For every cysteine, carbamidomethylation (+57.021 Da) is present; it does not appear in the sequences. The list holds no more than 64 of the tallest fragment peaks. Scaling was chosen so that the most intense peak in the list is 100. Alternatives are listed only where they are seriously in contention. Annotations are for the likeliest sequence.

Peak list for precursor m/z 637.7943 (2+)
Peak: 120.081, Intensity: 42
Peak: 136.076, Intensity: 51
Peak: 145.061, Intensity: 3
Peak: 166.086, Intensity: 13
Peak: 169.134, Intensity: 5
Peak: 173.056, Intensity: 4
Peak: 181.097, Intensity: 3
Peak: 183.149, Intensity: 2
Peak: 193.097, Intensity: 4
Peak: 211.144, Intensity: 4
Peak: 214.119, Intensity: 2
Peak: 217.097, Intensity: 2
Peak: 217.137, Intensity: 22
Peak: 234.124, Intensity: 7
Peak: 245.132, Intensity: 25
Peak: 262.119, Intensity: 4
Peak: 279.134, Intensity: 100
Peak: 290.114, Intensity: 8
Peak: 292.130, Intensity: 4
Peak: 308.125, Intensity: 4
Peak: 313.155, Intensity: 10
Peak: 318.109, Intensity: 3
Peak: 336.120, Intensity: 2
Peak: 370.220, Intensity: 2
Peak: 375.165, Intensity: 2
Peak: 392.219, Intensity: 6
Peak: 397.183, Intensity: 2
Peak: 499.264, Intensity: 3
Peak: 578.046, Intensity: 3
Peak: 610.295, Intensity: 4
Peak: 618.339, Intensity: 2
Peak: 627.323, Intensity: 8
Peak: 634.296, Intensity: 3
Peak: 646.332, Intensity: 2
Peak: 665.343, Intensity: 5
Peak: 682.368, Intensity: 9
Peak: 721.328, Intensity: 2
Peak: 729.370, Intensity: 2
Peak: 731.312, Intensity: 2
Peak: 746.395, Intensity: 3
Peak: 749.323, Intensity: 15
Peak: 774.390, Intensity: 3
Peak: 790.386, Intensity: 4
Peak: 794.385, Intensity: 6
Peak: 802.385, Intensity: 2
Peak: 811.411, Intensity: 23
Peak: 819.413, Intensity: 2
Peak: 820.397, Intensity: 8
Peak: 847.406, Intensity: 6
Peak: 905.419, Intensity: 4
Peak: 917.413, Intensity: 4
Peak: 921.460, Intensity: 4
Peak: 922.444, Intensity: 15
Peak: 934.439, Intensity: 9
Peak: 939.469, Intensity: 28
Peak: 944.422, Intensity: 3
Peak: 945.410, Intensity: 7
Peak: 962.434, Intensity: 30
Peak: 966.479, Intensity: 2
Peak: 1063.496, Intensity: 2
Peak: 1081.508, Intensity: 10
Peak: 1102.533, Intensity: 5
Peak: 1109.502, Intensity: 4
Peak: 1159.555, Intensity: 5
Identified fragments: immonium F = 120.081 | immonium Y = 136.076 | a2 = 145.061 | y1 = 166.086 | b2 = 173.056 | VN internal = 214.119 | NF-CO internal = 234.124 | NF internal = 262.119 | YQ internal = 292.130 | a3 = 308.125 | y2 = 313.155 | b3-H2O = 318.109 | b3 = 336.120 | RVN internal = 370.220 | b6^2 = 375.165 | ERVN internal = 499.264 | y5-NH3 = 665.343 | y5 = 682.368 | a6 = 721.328 | b6-H2O = 731.312 | b6 = 749.323 | y6-NH3 = 794.385 | y6 = 811.411 | y7-H2O = 921.460 | y7-NH3 = 922.444 | a8 = 934.439 | y7 = 939.469 | b8-H2O = 944.422 | b8-NH3 = 945.410 | b8 = 962.434 | a9 = 1081.508 | y8 = 1102.533 | b9 = 1109.502 | y9 = 1159.555
Putative peptide: N(+0.98)GYQERVNFF
P(correct): 99%
PTMs: deamidation on N1
Formula: C58H79N15O18
Monoisotopic mass: 1273.5728 Da
Mass error: +1.0 ppm
Matched intensity: 58%
Organism: Caenorhabditis elegans
Neutral mass: 1273.574 Da

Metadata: organism=Caenorhabditis elegans. Conditions of this sample: strain: syp-4::ha(ie29); gfp::cosa-1(meIs8); genotype: HA-tagged SYP-4, GFP-tagged COSA-1; material: meiotic nuclei from germline; time: young adult (48 hours after L1); medium: peptone-enriched nematode growth medium with E. coli OP50; treatment: bait: anti-HA antibody (SYP-4::HA); extract: anti-HA immunoprecipitation, in-gel digestion. The sample was digested using chymotrypsin.